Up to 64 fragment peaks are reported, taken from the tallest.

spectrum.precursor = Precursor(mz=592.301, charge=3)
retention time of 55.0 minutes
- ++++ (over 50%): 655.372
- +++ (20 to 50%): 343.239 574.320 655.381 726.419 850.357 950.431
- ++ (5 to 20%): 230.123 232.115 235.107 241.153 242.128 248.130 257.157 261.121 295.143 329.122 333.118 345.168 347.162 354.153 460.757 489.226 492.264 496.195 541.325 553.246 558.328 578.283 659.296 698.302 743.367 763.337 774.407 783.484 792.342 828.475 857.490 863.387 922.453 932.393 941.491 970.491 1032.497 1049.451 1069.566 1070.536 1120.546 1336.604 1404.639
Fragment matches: 343.239 (y3); 558.328 (y6); 655.381 (y7); 726.419 (y8); 235.107 (b2); 792.342 (b6); 863.387 (b7); 950.431 (b8); 1120.546 (b10); 932.393 (b8-H2O)
First choice: AYFSHWASVAPGSAPVK, 0.99
Mods: none; Elemental formula: C84H119N21O22; Calculated monoisotopic mass: 1773.8839 Da; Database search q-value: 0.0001

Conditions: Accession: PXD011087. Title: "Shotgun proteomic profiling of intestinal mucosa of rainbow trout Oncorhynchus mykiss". Sample origin: Oncorhynchus mykiss. Sample conditions: material: posterior intestinal mucosa; treatment: Yersinia ruckeri biotype 1 (CSF007-82) bath exposure; time: 3 days post exposure; extract: FASP tryptic digest. Proteins were digested with trypsin. Run on TripleTOF 5600.